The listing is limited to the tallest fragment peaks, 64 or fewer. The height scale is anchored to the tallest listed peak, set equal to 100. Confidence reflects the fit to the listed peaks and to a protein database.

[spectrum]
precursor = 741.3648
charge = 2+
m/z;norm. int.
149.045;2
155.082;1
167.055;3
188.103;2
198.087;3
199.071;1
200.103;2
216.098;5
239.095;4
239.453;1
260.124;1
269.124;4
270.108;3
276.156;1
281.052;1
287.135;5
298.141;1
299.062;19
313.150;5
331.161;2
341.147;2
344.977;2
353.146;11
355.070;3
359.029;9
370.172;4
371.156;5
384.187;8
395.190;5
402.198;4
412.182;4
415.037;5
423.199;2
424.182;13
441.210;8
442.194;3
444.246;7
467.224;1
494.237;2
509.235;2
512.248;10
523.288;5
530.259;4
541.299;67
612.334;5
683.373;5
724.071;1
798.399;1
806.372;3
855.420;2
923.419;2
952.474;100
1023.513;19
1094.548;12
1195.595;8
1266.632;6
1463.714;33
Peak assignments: 952.474 y10, 541.299 y5, 1023.513 y11, 1094.548 y12, 512.248 b6-H2O, 441.210 b5-H2O, 1195.595 y13, 444.246 y4, 1266.632 y14, 216.098 b2, 371.156 b4-NH3, 523.288 y5-H2O, 287.135 b3, 683.373 y7, 395.190 int(PPAE), 612.334 y6, 412.182 int(PGDAA), 530.259 b6, 370.172 b4-H2O, 269.124 b3-H2O, 198.087 b2-H2O, 270.108 b3-NH3, 442.194 b5-NH3, 923.419 b11-H2O, 855.420 y9, 188.103 a2, 509.235 int(PGDAAP), 341.147 int(APGD), 331.161 int(SATA), 276.156 y2, 199.071 b2-NH3, 298.141 int(PAE), 155.082 int(PG), 798.399 y8, 260.124 int(SAT)
Potential peptides: {"QSATAAPGDAAPPAEK": "99%"}
PTMs: none
Molecular formula: C62H100N18O24
Matched intensity: 70%
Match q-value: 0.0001
Protein's organism: Mus musculus
Precursor neutral mass: 1480.715 Da
Order taken from the database: Q1-S2, P13-A14, E15-K16

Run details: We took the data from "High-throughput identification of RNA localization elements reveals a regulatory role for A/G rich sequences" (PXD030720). The sample was obtained from Mus musculus. Sample conditions: material: RNA pull-down eluate from differentiated neuronal cell lysate; extract: desthiobiotinylated RNA affinity purification. Peptides were generated by digestion with trypsin. Data acquired on Q Exactive HF. Peaks come from MaxQuant's processed lists, in which most multiply charged fragments are given as 1+.